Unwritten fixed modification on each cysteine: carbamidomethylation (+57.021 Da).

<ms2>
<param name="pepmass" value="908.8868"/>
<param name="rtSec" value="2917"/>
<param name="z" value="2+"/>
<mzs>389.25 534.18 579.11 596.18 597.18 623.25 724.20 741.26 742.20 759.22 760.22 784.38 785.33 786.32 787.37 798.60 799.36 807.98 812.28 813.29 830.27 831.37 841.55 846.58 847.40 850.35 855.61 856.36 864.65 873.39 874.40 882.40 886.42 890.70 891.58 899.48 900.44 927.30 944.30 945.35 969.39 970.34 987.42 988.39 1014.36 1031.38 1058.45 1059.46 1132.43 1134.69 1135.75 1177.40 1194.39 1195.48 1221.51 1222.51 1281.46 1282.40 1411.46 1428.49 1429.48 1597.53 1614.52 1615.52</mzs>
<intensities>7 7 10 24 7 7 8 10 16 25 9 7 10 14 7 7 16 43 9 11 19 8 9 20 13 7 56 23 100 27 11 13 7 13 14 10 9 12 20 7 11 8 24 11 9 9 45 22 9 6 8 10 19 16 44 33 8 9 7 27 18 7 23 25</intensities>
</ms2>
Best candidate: GTCNYYANSYSFWLA [0.99]
Formula: C84H109N19O25S
Share of listed intensity explained: 59%
Backbone bonds with an ion: 9 of 14
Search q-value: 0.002
Peptide ends: one end was not made by the enzyme
Order not shown by the fragments: G1-Y5, L14-A15
Peak labels:
- y3, 389.25
- b5-NH3, 579.11
- b5, 596.18
- b5 M+1, 597.18
- y5, 623.25
- b6-H2O, 741.26
- b6-NH3, 742.20
- b6, 759.22
- b6 M+1, 760.22
- y6, 786.32
- y6 M+1, 787.37
- b7-H2O, 812.28
- b7-NH3, 813.29
- b7, 830.27
- b7 M+1, 831.37
- y7, 873.39
- y7 M+1, 874.40
- b8-NH3, 927.30
- b8, 944.30
- b8 M+1, 945.35
- y8-H2O, 969.39
- y8, 987.42
- y8 M+1, 988.39
- b9-NH3, 1014.36
- b9, 1031.38
- y9, 1058.45
- y9 M+1, 1059.46
- b10-NH3, 1177.40
- b10, 1194.39
- b10 M+1, 1195.48
- y10, 1221.51
- y10 M+1, 1222.51
- b11, 1281.46
- b12-NH3, 1411.46
- b12, 1428.49
- b12 M+1, 1429.48
- b13-NH3, 1597.53
- b13, 1614.52
- b13 M+1, 1615.52

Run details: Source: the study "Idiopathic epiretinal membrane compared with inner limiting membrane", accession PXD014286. Biological source: Homo sapiens. Conditions of this sample: material: epiretinal membrane; clinical group: idiopathic epiretinal membrane. The sample was digested using trypsin. Fragment spectra were generated by CID and measured on Orbitrap Fusion. Fragments were measured at unit resolution, so match them within 0.5 m/z.